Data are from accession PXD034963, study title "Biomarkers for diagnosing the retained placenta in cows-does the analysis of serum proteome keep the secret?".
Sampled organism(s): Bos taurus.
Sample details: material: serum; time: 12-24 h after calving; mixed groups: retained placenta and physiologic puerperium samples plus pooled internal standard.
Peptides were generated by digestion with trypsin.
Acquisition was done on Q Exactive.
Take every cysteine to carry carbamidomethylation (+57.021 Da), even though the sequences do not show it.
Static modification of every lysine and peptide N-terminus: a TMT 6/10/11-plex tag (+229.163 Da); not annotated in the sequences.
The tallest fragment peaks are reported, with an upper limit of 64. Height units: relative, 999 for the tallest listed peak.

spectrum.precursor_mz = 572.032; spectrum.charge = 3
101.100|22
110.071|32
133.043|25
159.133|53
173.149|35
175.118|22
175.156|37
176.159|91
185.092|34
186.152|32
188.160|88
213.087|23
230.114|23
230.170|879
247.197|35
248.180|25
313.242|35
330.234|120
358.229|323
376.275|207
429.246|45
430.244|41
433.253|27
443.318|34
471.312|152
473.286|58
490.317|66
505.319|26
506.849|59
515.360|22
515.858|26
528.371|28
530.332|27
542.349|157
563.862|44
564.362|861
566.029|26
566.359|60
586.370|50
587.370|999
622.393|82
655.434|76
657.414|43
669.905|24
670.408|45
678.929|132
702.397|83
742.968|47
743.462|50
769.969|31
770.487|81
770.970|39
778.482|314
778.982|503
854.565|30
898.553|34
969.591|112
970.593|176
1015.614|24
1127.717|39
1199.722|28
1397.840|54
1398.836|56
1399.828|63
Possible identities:
1. QLALKDPNK (confidence 99%)
Molecular formula: C69[13C]12H139N16[15N]3O20 | Calculated monoisotopic mass: 1713.0757 Da | Bond coverage: 8 of 8 | Residues whose order the peaks leave open: none
Annotated peaks: 185.092 [int DP-CO], 213.087 [int DP], 230.170 [tag ion], 330.234 [a1+], 358.229 [b1+], 376.275 [y1+], 443.318 [a2+], 471.312 [b2+], 473.286 [y2-NH3+], 490.317 [y2+], 506.849 [b5++], 530.332 [y5++], 542.349 [b3+], 564.362 [b6++], 566.029 [prec-H2O+++], 566.359 [prec-NH3+++], 587.370 [y3+], 622.393 [y7++], 655.434 [b4+], 657.414 [int ALKD], 669.905 [b8++], 678.929 [y8++], 702.397 [y4+], 1127.717 [b6+]